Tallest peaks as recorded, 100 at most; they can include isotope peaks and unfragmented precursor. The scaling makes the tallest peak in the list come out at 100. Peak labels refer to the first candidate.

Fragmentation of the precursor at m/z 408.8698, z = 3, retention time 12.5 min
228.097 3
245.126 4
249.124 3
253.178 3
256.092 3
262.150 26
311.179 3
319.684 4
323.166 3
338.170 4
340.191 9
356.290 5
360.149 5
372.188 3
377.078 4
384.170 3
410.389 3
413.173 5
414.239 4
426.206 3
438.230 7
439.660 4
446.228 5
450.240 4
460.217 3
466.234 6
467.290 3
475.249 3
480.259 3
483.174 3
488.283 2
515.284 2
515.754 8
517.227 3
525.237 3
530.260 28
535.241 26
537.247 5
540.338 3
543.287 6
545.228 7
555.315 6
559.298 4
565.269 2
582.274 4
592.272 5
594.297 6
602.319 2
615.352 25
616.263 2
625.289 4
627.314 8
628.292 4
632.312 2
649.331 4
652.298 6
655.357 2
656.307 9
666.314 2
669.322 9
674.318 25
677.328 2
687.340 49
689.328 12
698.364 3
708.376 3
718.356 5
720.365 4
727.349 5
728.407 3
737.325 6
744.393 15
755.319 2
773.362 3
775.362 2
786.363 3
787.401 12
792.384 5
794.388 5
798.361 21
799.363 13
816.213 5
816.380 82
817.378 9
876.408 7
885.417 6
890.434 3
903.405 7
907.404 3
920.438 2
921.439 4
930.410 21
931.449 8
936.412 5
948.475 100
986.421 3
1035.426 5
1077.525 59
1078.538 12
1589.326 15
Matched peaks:
y2: 262.150
y5: 535.241
y8(2+): 446.228
y9: 948.475
y10: 1077.525
y2-17: 245.126
y3-17: 360.149
y4-18: 460.217
y5-18: 517.227
y6-17: 674.318
y7-17: 787.401
y9-17: 931.449
y9-17(2+): 466.234
y10-18(2+): 530.260
a2: 249.124
int. GSLR: 414.239
y10 13C: 1078.538
Plausible peptides:
  FEGSLRGTDSR (firm, 99%)
Modifications: none | Molecular formula: C50H81N17O19 | Monoisotopic mass: 1223.5895 Da | Explained intensity: 37% | Bonds covered: 5 of 10 | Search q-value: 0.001 | Stretches of unproven order: S4-R6, G7-D9, S10-R11

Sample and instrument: Enzyme used for proteolysis: trypsin. What were the spectra measured on? timsTOF Pro.